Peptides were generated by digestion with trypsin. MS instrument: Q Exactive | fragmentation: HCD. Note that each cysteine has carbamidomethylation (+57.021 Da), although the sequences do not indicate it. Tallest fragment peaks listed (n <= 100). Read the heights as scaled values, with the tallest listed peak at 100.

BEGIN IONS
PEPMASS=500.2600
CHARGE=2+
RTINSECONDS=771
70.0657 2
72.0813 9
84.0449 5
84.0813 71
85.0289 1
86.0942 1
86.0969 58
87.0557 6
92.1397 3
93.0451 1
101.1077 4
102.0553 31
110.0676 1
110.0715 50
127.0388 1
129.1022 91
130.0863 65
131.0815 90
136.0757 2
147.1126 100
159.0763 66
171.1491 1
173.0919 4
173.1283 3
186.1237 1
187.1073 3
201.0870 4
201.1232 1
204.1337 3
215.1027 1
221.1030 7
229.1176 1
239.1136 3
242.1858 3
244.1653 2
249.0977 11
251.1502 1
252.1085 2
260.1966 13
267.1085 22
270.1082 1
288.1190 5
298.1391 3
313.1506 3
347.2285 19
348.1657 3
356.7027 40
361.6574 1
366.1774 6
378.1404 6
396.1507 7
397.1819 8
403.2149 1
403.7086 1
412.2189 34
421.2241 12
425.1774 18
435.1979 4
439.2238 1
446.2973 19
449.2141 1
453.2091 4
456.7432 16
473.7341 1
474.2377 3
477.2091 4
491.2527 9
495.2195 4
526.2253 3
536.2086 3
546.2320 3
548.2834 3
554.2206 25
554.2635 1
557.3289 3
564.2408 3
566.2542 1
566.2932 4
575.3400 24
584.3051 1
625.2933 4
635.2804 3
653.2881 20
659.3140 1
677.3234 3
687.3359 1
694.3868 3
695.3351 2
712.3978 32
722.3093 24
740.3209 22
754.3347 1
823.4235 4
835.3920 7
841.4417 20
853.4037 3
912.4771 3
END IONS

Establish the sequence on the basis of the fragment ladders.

At charge 2+, a precursor m/z of 500.2600 gives a neutral mass of 998.505 Da.

The y ladder begins at 19.018 (water plus a proton) and is read from the C-terminus:
y1 147.1126: +128.0948 = K
y2 260.1966: +113.0840 = L/I
y3 347.2285: +87.0319 = S
y4 446.2973: +99.0688 = V
y5 575.3400: +129.0427 = E
y6 712.3978: +137.0578 = H
y7 841.4417: +129.0439 = E
y8 912.4771: +71.0354 = A
Last y ion to MH+: 87.04 = S

b series, read from the N-terminus, beginning at a proton (1.007):
b2 159.0763: +158.0690 = possibly A + S, or G + T (order not shown)
b3 288.1190: +129.0427 = E
b4 425.1774: +137.0584 = H
b5 554.2206: +129.0432 = E
b6 653.2881: +99.0675 = V
b7 740.3209: +87.0328 = S
b8 853.4037: +113.0828 = L/I
From: last b ion; to: whole peptide (MH+ - H2O); difference: 128.10 = K

It matches SAEHEVSLK, which is 998.503 Da by calculation. Note that the steps do not separate L from I.

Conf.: almost certain
Fragment ions:
- y1, 147.1126
- y1-H2O, 129.1022
- a2, 131.0815
- immonium K-NH3, 84.0813
- b2, 159.0763
- y1-NH3, 130.0863
- immonium L/I, 86.0969
- immonium H, 110.0715
- y6++, 356.7027
- y7-H2O++, 412.2189
- y6, 712.3978
- immonium E, 102.0553
- b5, 554.2206
- y5, 575.3400
- b7-H2O, 722.3093
- b7, 740.3209
- int EH, 267.1085
- b6, 653.2881
- y7, 841.4417
- y3, 347.2285
- y4, 446.2973
- b4, 425.1774
- y8++, 456.7432
- y2, 260.1966
- y7++, 421.2241
- int EH-H2O, 249.0977
- prec-H2O++, 491.2527
- immonium V, 72.0813
- a4, 397.1819
- int EHE, 396.1507
- b8-H2O, 835.3920
- int HEV, 366.1774
- int EHE-H2O, 378.1404
- b3, 288.1190
- immonium E-H2O, 84.0449
- immonium K, 101.1077
- y7-H2O, 823.4235
- int AE-CO, 173.0919
- int AE, 201.0870
- int HEVS, 453.2091
- a6, 625.2933
- int EHEV, 495.2195
- y2-H2O, 242.1858
- a5, 526.2253
- y5-H2O, 557.3289
- int HEV-H2O, 348.1657
- int SL-CO, 173.1283
- int EH-CO, 239.1136
- b8, 853.4037
- b5-H2O, 536.2086
- int VS, 187.1073
- y6-H2O, 694.3868
- y8, 912.4771
- b6-H2O, 635.2804
- b3-H2O, 270.1082
- int SL, 201.1232
- b7-H2O++, 361.6574
- int EV, 229.1176